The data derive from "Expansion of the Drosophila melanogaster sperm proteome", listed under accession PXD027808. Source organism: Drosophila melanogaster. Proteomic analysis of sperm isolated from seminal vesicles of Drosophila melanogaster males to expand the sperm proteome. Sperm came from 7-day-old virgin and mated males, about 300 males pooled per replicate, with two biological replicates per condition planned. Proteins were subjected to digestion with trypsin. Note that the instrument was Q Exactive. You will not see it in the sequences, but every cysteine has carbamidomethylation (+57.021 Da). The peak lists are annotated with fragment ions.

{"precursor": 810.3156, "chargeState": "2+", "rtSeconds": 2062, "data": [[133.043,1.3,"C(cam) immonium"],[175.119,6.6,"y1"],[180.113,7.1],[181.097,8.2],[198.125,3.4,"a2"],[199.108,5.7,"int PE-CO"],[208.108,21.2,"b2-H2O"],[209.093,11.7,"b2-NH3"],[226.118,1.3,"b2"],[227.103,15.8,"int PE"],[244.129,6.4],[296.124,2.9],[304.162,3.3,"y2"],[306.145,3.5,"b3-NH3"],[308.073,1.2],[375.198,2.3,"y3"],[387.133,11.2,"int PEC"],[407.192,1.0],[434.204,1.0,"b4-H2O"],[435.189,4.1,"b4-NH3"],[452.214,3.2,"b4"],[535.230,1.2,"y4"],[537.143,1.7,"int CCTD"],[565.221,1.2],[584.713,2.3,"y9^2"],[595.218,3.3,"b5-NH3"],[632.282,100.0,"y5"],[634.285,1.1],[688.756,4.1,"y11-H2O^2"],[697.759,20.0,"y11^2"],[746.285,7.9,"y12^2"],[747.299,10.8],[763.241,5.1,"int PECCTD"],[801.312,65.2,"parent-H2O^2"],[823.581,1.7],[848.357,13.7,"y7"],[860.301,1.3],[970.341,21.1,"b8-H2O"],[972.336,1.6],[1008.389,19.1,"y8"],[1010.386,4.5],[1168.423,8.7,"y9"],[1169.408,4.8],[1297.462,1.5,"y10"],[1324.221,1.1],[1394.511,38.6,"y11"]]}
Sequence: QPPECCTDPCAER, high
Modified residues: only the fixed ones
Elemental formula: C62H98N20O25S3
Calculated mass: 1618.6174 Da
Precursor error: -0.5 ppm
Share of listed intensity explained: 88%
Bonds covered: 11 of 12
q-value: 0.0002
Protein's organism: Drosophila melanogaster
Measured neutral mass: 1618.617 Da